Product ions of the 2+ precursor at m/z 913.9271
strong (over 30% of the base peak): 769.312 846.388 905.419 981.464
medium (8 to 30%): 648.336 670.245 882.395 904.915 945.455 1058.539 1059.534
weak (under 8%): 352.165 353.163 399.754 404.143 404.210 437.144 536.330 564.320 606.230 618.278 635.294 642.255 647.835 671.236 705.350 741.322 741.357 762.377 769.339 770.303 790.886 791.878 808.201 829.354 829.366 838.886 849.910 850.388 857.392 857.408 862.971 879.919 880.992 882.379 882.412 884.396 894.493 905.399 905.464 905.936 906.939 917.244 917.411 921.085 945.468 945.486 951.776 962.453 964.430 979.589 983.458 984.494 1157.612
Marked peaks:
y7 846.388
y8 945.455
y9 1058.539
y10 1157.612
y11^2 647.835
y12^2 705.350
y13^2 762.377
b6 670.245
b7 769.312
b8 882.395
b9 981.464
b14^2 790.886
y7-17 829.366
b9-17 964.430
b15-18^2 838.886
p-18^2 904.915
p-17^2 905.419
internal SSND 404.143
y9+i 1059.534
Match: [Acetyl]-SSSNDHVLVPMSQRNN [99%]
Precursor error: +1.1 ppm
Intensity explained: 68%
Bond coverage: 8 of 15
Species: Mus musculus
Neutral mass: 1825.840 Da
Order not fixed by the main ion series: S1-S3, P10-R14

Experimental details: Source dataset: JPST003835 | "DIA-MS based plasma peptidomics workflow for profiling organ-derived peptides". Species: Mus musculus. Sample conditions: material: kidney; extract: endogenous peptide extract. The peptides under study were measured in the absence of a protease digestion step. The peptides were measured on timsTOF HT.